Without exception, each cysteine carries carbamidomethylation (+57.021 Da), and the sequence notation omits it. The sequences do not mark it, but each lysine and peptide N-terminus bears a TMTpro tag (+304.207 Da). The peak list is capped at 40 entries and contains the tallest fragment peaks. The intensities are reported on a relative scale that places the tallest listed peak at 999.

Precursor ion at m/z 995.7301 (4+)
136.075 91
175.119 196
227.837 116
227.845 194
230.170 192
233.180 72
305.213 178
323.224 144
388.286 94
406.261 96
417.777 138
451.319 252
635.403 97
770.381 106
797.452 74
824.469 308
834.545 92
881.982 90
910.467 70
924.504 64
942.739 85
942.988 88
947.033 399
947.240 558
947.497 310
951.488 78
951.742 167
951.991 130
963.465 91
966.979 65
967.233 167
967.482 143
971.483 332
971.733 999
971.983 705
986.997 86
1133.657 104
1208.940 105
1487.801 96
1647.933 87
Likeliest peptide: S(ph)SQGTESGKDS(ph)EQENGLGSLSPSDLNKR
Match confidence: very weak
Also possible: SS(ph)QGTESGKDS(ph)EQENGLGSLSPSDLNKR (very weak); SSQGTES(ph)GKDS(ph)EQENGLGSLSPSDLNKR (very weak)
Precursor neutral mass: 3978.891 Da
Fragment assignments, assuming the first:
175.119 y1+
305.213 whole tag
417.777 y4++
824.469 y13++
834.545 y4+
963.465 b7-H3PO4+
1133.657 y7+
1647.933 y13+

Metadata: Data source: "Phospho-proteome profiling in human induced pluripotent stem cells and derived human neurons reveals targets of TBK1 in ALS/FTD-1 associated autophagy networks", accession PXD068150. Sample from Homo sapiens. enzyme=trypsin. Note that fragmentation was by HCD.